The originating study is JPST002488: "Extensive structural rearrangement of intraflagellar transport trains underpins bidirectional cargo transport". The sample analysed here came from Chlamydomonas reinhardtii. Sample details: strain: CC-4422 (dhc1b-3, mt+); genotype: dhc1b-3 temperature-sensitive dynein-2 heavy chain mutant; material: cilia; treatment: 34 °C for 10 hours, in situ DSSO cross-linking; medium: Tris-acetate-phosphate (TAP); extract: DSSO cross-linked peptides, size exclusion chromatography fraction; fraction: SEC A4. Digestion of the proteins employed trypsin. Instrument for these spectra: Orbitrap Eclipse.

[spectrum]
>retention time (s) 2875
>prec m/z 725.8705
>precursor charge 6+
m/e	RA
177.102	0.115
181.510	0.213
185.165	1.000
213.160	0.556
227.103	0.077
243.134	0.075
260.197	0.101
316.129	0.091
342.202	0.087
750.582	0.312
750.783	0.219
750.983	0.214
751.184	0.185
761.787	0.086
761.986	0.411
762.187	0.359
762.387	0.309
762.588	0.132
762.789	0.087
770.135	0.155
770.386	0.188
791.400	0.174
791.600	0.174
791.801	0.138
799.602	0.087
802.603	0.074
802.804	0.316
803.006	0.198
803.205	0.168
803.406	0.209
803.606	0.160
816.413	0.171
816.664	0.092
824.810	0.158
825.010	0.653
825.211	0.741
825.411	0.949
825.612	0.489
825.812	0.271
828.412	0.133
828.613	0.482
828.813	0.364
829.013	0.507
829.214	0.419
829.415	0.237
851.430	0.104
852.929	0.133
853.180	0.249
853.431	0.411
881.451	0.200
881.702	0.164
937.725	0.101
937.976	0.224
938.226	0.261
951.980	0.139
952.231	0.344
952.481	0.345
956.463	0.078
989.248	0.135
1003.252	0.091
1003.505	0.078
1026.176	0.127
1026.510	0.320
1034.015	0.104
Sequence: VIEGFGPELFGKPLDEDDVVKTEVVEHDGGLYYKWELK (prob. 0.60)
Labelled peaks:
185.165: a2+
213.160: b2+
260.197: y2+
342.202: b3+
829.415: b8+
1026.176: y26+++
1026.510: y26+++ isotope